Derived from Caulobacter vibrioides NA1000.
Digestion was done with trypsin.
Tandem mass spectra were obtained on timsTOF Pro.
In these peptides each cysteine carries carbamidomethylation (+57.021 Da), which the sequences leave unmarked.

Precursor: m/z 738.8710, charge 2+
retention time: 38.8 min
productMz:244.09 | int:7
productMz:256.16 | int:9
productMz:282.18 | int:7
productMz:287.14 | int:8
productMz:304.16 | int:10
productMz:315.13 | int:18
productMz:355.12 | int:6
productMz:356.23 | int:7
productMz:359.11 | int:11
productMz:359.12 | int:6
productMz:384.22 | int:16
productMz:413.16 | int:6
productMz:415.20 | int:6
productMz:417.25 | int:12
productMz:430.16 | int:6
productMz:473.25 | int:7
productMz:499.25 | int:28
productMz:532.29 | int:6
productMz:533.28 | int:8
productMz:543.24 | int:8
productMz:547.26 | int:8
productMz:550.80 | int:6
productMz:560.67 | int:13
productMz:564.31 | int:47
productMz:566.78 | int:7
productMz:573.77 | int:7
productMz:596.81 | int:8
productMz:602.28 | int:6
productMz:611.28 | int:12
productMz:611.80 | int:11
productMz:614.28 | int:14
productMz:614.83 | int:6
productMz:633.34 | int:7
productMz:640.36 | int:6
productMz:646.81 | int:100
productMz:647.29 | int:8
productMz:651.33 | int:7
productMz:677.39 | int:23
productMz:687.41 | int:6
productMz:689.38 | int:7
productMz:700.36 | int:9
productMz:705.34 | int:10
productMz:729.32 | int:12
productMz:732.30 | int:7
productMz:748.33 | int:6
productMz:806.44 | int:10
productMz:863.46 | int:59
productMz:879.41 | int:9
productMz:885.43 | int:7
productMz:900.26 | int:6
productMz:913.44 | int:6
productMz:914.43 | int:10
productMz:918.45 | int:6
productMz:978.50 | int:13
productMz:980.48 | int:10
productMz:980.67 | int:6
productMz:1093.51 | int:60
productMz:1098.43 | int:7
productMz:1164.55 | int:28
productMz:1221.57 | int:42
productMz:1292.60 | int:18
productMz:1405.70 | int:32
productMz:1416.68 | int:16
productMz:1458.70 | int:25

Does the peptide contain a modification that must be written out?
No, none.

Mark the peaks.
256.16 = b3; 287.14 = y2-NH3; 356.23 = a5; 359.12 = internal GADD; 384.22 = b5; 417.25 = y3; 499.25 = b6; 547.26 = y9^2; 564.31 = y4; 573.77 = y10-H2O^2; 602.28 = y11-H2O^2; 611.28 = y11^2; 614.28 = b7; 646.81 = y12^2; 677.39 = y5; 806.44 = y6; 863.46 = y7; 885.43 = a10; 913.44 = b10; 978.50 = y8; 1093.51 = y9; 1164.55 = y10; 1221.57 = y11; 1292.60 = y12; 1405.70 = y13

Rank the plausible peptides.
ALAGADDGELFLER (confident, 99%)

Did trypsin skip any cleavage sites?
Zero missed sites.

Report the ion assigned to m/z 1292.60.
The annotation at m/z 1292.60 is y12, which stands for the last 12 residues (AGADDGELFLER), charge 1+.

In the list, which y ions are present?
y3, y4, y5, y6, y7, y8, y9, y10, y11, y12 and y13.